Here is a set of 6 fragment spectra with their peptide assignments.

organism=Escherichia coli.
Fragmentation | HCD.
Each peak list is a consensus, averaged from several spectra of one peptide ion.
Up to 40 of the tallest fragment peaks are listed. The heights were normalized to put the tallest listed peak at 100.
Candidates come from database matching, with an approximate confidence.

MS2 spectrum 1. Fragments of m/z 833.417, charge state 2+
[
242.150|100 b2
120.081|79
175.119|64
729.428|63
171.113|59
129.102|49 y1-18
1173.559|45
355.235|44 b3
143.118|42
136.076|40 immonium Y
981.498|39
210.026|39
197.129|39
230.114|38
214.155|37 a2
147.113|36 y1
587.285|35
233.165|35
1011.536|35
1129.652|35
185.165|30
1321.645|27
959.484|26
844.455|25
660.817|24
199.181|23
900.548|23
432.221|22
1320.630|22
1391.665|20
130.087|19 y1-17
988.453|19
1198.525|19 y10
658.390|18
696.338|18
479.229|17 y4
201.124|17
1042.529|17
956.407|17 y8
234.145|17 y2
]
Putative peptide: QLLINQANEYMNSK
Assignment confidence: 99%
Alternatives: none
Formula: C71H116N20O24S
Backbone bonds with an ion: 7 of 13
Residues whose order the peaks leave open: Q1-L2, N5-Q6, A7-Y10, M11-N12

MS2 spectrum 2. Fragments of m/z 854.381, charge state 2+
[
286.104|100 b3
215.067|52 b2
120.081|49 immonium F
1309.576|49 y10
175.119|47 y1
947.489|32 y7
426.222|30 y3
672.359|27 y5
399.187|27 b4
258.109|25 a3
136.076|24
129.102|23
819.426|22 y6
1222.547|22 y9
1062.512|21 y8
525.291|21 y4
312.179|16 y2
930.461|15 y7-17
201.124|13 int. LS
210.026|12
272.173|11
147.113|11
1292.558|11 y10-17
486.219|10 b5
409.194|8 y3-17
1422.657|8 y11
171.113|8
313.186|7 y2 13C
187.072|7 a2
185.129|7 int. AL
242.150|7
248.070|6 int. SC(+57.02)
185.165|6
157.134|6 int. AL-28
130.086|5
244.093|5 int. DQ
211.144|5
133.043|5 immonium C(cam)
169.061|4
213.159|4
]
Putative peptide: (+27.99)-DAALSC(+57.02)DQFFVNHR
Assignment confidence: 99%
Alternatives: none
Formula: C73H106N22O24S
Backbone bonds with an ion: 12 of 13
Protein: Small ribosomal subunit protein uS2 (rpsB, P0A7V0)
Residues whose order the peaks leave open: D1-A2

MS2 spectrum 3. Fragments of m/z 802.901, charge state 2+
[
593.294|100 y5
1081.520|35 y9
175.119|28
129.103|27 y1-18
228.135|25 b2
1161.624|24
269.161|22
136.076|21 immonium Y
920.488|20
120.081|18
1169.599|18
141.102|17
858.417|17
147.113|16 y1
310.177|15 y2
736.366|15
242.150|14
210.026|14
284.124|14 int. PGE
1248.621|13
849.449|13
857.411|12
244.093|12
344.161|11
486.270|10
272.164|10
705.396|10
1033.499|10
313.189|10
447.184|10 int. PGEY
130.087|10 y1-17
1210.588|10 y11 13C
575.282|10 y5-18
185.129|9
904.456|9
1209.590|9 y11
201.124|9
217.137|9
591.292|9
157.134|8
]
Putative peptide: INPAGAPT(+27.99)YVPGEYK
Assignment confidence: 90%
Alternatives: none
Formula: C74H109N17O23
Backbone bonds with an ion: 6 of 14
Protein: Trigger factor (tig, P0A850)
Residues whose order the peaks leave open: I1-N2, P3-A4, G5-A6, P7-V10, P11-E13

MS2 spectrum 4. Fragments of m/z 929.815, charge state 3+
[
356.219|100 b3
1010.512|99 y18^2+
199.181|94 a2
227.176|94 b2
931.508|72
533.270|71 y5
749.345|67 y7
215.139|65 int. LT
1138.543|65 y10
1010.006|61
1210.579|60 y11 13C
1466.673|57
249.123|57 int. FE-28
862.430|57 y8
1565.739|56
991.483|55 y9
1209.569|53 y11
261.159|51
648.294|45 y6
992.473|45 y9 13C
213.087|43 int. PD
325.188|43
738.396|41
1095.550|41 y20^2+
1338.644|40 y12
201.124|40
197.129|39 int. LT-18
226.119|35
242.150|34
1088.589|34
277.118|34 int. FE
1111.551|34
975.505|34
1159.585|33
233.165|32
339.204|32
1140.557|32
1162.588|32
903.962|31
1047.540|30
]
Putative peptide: ILEIEGLPDLKVEQ(+0.98)AFELTDASAER
Assignment confidence: 99%
Alternatives: none
Formula: C123H199N29O44
Backbone bonds with an ion: 12 of 24
Protein: Aconitate hydratase B (acnB, P36683)
Residues whose order the peaks leave open: I4-E5, G6-L7, P8-E13, A21-R25

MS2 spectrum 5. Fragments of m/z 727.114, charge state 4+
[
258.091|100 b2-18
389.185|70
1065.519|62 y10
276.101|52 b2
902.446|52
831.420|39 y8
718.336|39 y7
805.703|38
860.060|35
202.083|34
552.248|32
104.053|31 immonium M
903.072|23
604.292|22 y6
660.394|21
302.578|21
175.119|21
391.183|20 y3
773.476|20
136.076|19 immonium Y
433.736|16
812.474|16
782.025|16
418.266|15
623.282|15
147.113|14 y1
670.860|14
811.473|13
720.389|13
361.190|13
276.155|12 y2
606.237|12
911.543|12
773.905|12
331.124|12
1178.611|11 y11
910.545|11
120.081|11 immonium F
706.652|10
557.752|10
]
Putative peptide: QM(+15.99)QFFGARANLAKTM(+15.99)LYAINGGVDEK
Assignment confidence: 90%
Alternatives: none
Formula: C127H201N35O39S2
Backbone bonds with an ion: 9 of 25
Protein: Formate acetyltransferase 1 (pflB, P09373)
Residues whose order the peaks leave open: Q1-M2, Q3-M15, Y17-A18, G21-V23

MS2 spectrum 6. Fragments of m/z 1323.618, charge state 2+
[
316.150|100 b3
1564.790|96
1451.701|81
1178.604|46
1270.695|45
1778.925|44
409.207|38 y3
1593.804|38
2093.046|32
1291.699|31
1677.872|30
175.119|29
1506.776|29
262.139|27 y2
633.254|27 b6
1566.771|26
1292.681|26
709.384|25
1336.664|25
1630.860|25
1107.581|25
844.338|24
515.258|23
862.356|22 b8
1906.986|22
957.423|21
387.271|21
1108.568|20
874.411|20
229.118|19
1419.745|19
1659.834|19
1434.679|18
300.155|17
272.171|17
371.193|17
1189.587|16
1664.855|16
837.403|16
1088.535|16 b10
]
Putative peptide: SDLMGEQTILCGM(+15.99)LQAGSLLC(+57.02)FDK
Assignment confidence: 90%
Alternatives: none
Formula: C111H184N28O38S4
Backbone bonds with an ion: 6 of 23
Protein: Ketol-acid reductoisomerase (NADP(+)) (ilvC, P05793)
Residues whose order the peaks leave open: S1-L3, M4-E6, Q7-T8, C11-C21, D23-K24